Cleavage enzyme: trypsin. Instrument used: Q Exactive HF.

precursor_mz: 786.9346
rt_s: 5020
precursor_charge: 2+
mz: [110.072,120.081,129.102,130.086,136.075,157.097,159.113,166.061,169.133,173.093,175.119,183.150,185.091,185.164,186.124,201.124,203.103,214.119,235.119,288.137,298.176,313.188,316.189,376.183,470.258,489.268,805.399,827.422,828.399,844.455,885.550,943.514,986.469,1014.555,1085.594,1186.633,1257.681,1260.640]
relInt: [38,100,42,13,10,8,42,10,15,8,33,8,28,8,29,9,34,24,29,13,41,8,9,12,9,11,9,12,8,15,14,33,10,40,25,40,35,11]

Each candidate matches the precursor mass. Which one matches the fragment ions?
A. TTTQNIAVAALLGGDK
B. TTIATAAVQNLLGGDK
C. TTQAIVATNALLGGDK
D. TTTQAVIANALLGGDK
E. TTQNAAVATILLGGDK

Pick B, TTIATAAVQNLLGGDK. Matched b and y ions: 3 for A, 10 for B, 3 for C, 3 for D and 3 for E.

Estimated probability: 99%
Fragment ions: y1-H2O at 129.102 | b3-H2O at 298.176 | y10 at 1014.555 | y12 at 1186.633 | y13 at 1257.681 | b2 at 203.103 | y9 at 943.514 | b2-H2O at 185.091 | y11 at 1085.594 | y8 at 844.455 | y1-NH3 at 130.086 | y8-NH3 at 827.422 | y4 at 376.183 | y5 at 489.268 | b5-H2O at 470.258 | b3 at 316.189 | internal AT at 173.093